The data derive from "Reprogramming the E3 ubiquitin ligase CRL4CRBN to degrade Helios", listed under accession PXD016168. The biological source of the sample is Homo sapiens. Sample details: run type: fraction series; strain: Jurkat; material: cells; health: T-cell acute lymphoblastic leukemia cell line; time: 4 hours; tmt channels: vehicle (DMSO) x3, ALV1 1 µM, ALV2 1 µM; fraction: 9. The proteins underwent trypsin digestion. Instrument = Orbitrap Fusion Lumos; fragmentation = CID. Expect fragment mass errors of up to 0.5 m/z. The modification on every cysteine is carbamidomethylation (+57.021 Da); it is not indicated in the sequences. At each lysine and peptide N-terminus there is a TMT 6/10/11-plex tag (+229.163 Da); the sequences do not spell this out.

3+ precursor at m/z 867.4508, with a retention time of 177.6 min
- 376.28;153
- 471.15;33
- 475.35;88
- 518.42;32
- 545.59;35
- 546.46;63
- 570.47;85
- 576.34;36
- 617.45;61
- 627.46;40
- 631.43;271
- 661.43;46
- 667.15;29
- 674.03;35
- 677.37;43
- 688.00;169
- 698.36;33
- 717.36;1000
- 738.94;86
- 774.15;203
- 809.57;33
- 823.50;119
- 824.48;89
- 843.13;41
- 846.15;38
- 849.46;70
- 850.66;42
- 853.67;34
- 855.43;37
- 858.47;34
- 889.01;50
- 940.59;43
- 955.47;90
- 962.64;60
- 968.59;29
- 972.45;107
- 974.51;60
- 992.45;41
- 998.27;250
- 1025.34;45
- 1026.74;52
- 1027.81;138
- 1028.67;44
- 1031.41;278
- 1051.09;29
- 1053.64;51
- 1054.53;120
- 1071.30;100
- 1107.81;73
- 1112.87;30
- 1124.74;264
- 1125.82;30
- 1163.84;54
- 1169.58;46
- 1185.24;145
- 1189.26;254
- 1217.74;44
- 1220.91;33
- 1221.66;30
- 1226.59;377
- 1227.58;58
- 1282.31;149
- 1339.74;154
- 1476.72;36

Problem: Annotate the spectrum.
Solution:
  576.34 y6
  677.37 y7
  824.48 y8
  955.47 y9
  1054.53 y10
  1169.58 y11
  1226.59 y12
  1339.74 y13
  1476.72 y14
  738.94 y14++
  570.47 b3
  627.46 b4
  853.67 b6
  940.59 b7
  1053.64 b8
  1124.74 b9
  631.43 b10++
  688.00 b11++
  774.15 b13++
  823.50 b14++
  889.01 b15++
  962.64 b16++
  1185.24 b21++
  661.43 y13-H2O++
  1125.82 b9 isotope
  1227.58 y12 isotope

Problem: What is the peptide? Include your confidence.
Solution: QLVGPESIAHIGDVMFTGTADGR
Conf.: very high